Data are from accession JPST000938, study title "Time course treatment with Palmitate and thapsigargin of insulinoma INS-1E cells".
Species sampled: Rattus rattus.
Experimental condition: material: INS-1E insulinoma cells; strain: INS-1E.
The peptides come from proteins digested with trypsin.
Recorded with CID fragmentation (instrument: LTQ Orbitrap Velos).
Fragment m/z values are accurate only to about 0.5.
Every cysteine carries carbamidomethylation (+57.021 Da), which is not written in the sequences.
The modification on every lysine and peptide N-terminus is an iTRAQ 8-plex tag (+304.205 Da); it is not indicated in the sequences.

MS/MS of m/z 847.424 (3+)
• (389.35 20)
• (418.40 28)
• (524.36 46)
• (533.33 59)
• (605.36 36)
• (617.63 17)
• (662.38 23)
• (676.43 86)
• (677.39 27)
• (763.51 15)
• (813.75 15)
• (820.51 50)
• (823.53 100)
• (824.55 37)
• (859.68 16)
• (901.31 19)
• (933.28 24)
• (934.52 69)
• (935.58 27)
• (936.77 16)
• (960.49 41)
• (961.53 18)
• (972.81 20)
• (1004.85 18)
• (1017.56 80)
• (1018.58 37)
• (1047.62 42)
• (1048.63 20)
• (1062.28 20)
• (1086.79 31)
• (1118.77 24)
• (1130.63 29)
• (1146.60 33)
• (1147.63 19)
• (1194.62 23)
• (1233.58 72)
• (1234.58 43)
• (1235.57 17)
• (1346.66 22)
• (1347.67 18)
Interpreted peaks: 823.53: y7; 676.43: y6; 1017.56: y9; 1233.58: y11; 934.52: b6; 533.33: b2; 820.51: b5; 524.36: b7++; 1234.58: y11 isotope; 1047.62: b7; 960.49: y8; 1018.58: y9 isotope; 824.55: y7 isotope; 605.36: y5; 1146.60: y10; 418.40: b1; 677.39: y6 isotope; 935.58: b6 isotope; 933.28: b14++; 662.38: b3; 1194.62: b8; 1346.66: y12; 1048.63: b7 isotope; 1062.28: y19++; 389.35: y3; 1147.63: y10 isotope; 1347.67: y12 isotope; 961.53: y8 isotope; 1004.85: y18++; 617.63: y11++; 859.68: b13++; 763.51: b4
Interpretation: LDETGNLM(ox)ISEGHFASETIR (99%)
PTMs: oxidation on M8
Explained intensity: 87%
Residues the ladder does not order: S16-E17, T18-R20